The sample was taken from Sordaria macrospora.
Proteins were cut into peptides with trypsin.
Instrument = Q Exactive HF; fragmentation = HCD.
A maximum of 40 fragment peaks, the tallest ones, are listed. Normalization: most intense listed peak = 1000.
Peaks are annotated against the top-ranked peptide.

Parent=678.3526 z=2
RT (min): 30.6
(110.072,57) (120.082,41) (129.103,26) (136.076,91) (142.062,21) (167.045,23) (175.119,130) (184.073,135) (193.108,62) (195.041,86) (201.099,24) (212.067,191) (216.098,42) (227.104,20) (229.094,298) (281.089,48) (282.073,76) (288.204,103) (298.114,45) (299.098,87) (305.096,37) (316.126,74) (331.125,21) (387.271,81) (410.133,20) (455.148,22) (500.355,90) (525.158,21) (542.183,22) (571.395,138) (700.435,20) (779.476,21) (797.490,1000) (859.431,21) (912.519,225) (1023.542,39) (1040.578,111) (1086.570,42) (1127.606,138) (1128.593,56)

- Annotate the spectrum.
  y(1) +R (175.119), y(2) +I (288.204), y(3) +V (387.271), y(4) +L (500.355), y(5) +A (571.395), y(6) +E (700.435), y(7) +P (797.490), y(8) +D (912.519), y(9) +Q (1040.578), y(10) +S (1127.606), b(2) +NN (229.094), b(3) +S (316.126), y(7)-H2O (779.476), y(9)-NH3 (1023.542), b(2)-NH3 (212.067), b(3)-H2O (298.114), b(3)-NH3 (299.098), b(5)-NH3 (542.183), a(2) (201.099), int(SQ) (216.098), int(PE) (227.104), int(SQD) (331.125)

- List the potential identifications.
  {"NNSQDPEALVIR": "almost certain"}

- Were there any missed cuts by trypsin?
  Missed sites: 0.

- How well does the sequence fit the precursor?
  Calculated m/z: 678.3493; error: +4.8 ppm.